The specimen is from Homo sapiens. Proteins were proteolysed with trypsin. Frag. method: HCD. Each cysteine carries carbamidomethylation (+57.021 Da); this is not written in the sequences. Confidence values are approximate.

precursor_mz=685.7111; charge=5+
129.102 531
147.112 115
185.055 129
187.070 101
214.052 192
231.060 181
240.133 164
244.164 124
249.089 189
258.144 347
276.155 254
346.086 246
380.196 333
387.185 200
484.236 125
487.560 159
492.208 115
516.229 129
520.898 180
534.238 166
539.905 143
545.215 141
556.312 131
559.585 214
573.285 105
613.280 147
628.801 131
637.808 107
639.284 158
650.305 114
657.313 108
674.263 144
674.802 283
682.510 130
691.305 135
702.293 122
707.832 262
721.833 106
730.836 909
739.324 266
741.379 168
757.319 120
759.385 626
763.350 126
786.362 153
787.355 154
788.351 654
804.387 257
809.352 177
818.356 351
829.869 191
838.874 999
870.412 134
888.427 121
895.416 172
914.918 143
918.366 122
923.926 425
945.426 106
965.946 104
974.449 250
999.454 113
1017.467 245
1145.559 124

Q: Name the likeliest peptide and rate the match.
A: TM(ox)KDQALKDDDAETGLTDGEEKEEPKEEEK
Confidence: firm

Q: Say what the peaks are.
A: 129.102 [y1-H2O]; 147.112 [y1]; 187.070 [int. DA]; 231.060 [int. DD]; 249.089 [b2]; 258.144 [y2-H2O]; 276.155 [y2]; 346.086 [int. DDD]; 380.196 [y6^2]; 387.185 [y3-H2O]; 484.236 [int. KEEP]; 487.560 [y12^3]; 492.208 [b4]; 516.229 [y4-H2O]; 534.238 [y4]; 559.585 [y14^3]; 573.285 [y9^2]; 613.280 [int. PKEEE]; 628.801 [y10-H2O^2]; 637.808 [y10^2]; 639.284 [b11^2]; 674.802 [b12^2]; 691.305 [b6]; 721.833 [y12-H2O^2]; 730.836 [y12^2]; 739.324 [b13^2]; 741.379 [y6-H2O]; 759.385 [y6]; 787.355 [b7-NH3]; 788.351 [y13^2]; 804.387 [b7]; 809.352 [b15-H2O^2]; 818.356 [b15^2]; 829.869 [y14-H2O^2]; 838.874 [y14^2]; 870.412 [y7-H2O]; 888.427 [y7]; 895.416 [y15^2]; 914.918 [y16-H2O^2]; 923.926 [y16^2]; 974.449 [y17^2]; 999.454 [y8-H2O]; 1017.467 [y8]; 1145.559 [y9]

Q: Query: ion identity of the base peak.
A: m/z 838.874, ion y14^2, the last 14 residues (TDGEEKEEPKEEEK), charge 2+.

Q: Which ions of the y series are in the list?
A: y1, y2, y4, y6, y7, y8, y9, y10, y12, y13, y14, y15, y16 and y17.

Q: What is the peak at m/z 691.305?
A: The annotation at m/z 691.305 is b6, which stands for the first 6 residues (TMKDQA), charge 1+.

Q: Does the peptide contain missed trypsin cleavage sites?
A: The enzyme failed to cut after K3, K8, K22 and K26, giving a count of 4.